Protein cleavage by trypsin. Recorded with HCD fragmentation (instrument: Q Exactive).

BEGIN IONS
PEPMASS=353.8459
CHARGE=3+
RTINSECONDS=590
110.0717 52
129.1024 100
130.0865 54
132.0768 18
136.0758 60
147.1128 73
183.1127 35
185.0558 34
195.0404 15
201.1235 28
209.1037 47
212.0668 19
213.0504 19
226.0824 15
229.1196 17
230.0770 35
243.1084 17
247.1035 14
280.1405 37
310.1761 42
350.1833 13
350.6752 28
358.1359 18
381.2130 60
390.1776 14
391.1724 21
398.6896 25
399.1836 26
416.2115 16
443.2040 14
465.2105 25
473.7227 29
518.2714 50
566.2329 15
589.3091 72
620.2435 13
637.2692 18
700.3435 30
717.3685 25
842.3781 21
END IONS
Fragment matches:
mz,ion
147.11,y1
310.18,y2
381.21,y3
518.27,y4
589.31,y5
717.37,y6
416.21,y7²⁺
473.72,y8²⁺
229.12,b2
129.10,y1-H2O
130.09,y1-NH3
700.34,y6-NH3
350.68,y6-NH3²⁺
465.21,y8-NH3²⁺
201.12,a2
209.10,int. AH
230.08,int. DN
243.11,int. NQ
280.14,int. AHA
358.14,int. DNQ
443.20,int. AHAY
110.07,imm. H
136.08,imm. Y
Putative IDs:
1) LDNQAHAYK 99%
Modified residues: none; Chemical formula: C46H70N14O15; Theoretical neutral mass: 1058.5145 Da; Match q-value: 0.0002